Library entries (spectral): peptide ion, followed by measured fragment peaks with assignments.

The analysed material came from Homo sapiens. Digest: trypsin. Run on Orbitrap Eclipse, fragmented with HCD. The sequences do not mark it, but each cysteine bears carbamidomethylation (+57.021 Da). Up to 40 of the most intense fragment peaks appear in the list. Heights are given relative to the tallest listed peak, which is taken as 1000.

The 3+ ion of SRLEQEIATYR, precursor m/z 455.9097
129.101/50 136.074/62[imm(Y)] 147.112/72 157.096/67 175.118/141[y1]
227.113/82[b2-NH3] 241.081/61 242.149/64 244.140/85[b2] 270.181/76
299.169/71 317.218/102 321.156/94[y2-NH3] 338.182/104[y2] 357.224/65[b3]
372.188/64[b6(2+)] 378.753/83 398.240/105 416.287/117 437.180/49
439.231/292[y3] 458.271/62[a4] 486.268/299[b4] 492.258/93[y4-H2O] 493.249/59
497.308/55 503.295/95 510.268/1000[y4] 515.356/191 568.348/54
614.326/308[b5] 623.352/252[y5] 626.385/84 643.415/307 715.375/250[a6]
726.342/78[b6-NH3] 743.369/735[b6] 752.395/93[y6] 756.498/138 813.520/542
Probability: 99%

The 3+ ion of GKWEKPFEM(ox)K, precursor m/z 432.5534
129.101/1000[y1-H2O] 130.064/52 136.075/53 141.102/57 147.112/47[y1]
159.091/173[imm(W)] 169.097/65[b2-NH3] 170.059/58 186.123/149[b2] 215.138/85
216.100/60 217.132/54 230.149/74[y2-CH4SO] 240.134/72 243.133/52
272.171/48 294.148/82[y2] 316.130/74 334.159/94[y5(2+)] 372.204/49[b3]
374.172/71[int(PFE)] 411.221/84[precursor-CH4SO(3+)] 426.560/51 427.220/101 459.267/73
470.268/52 471.256/78 501.249/54[b4] 506.259/64[y4-CH4SO] 523.770/109[y8-CH4SO(2+)]
529.306/48 555.769/192[y8(2+)] 570.255/51[y4] 603.313/174[y5-CH4SO] 622.331/188
644.335/49 667.311/238[y5] 731.403/56[y6-CH4SO] 751.363/59 795.404/64[y6]
Probability: 99%